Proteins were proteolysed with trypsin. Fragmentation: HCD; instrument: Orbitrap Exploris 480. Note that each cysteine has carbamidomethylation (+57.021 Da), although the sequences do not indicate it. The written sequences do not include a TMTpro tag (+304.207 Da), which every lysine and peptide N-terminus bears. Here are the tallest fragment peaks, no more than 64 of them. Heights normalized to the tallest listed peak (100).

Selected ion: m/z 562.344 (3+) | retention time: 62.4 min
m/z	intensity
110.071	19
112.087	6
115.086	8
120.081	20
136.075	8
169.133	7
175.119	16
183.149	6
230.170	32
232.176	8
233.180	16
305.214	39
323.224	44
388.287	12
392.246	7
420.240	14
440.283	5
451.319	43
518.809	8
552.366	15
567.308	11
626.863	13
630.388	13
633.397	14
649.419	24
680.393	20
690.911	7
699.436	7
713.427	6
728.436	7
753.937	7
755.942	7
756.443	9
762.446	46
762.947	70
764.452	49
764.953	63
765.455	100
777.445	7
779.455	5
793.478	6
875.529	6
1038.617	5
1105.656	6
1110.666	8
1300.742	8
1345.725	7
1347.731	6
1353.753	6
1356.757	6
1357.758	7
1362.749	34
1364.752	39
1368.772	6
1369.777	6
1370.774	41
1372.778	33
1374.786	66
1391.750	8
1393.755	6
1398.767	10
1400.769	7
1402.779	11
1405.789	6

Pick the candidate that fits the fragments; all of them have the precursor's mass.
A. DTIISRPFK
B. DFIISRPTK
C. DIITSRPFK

(B)

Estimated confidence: 99%
Peak labels: 451.319 [y1], 305.214 [cleaved tag], 649.419 [y3], 120.081 [immonium F], 680.393 [b3], 552.366 [y2], 633.397 [y8²⁺], 420.240 [b1], 567.308 [b2], 518.809 [b6²⁺], 392.246 [a1], 793.478 [b4], 112.087 [immonium R-NH3], 875.529 [y5-NH3]